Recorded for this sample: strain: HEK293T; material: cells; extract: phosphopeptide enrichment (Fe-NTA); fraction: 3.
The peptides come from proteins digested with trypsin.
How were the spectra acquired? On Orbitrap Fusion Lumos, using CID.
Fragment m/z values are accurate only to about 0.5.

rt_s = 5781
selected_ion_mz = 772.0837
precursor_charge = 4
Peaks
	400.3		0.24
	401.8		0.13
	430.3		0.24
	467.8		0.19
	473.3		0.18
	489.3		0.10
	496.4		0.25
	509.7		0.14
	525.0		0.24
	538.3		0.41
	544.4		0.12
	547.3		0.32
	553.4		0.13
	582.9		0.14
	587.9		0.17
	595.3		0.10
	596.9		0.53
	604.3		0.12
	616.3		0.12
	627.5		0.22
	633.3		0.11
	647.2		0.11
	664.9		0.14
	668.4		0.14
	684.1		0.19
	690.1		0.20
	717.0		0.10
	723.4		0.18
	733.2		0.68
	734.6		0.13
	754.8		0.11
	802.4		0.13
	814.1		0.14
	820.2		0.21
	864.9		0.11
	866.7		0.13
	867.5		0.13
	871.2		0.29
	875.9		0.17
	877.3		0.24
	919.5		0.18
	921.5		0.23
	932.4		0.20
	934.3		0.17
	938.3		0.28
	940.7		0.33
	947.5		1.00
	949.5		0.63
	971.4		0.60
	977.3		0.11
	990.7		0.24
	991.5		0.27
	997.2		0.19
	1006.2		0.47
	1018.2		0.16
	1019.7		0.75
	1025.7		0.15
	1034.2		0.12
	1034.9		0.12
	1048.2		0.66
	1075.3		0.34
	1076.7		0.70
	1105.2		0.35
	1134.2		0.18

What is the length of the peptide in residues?
28 residues.

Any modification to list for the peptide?
Yes. To be listed: a TMT 6/10/11-plex tag on the N-terminus and phosphorylation on S23.

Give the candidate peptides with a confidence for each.
#1 [TMT6plex]-AVFGESGGGGGSGEDEQFLGFGS[Phospho]DEEVR (prob. 99%)

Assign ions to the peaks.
{"947.5": "y16²⁺", "1019.7": "y18²⁺", "1076.7": "y20²⁺", "733.2": "b5", "1048.2": "y19²⁺ or b10", "949.5": "b18²⁺", "1006.2": "b19²⁺", "538.3": "y9²⁺", "1105.2": "y21²⁺", "1075.3": "y9", "547.3": "b3", "871.2": "y7", "991.5": "b9", "400.3": "b2", "990.7": "y17²⁺", "877.3": "b7", "820.2": "b6", "934.3": "b8", "875.9": "b17²⁺", "1018.2": "y8", "668.4": "y11²⁺", "509.7": "y8²⁺", "814.1": "y6", "604.3": "b4", "647.2": "y5", "977.3": "y9-H3PO4"}

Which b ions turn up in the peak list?
b2, b3, b4, b5, b6, b7, b8, b9, b17, b18 and b19.

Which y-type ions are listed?
y5, y6, y7, y8, y9, y11, y16, y17, y18, y20 and y21.

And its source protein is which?
Histone-lysine N-methyltransferase 2A (KMT2A, Q03164), residues 131 to 158.

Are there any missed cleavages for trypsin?
None were missed.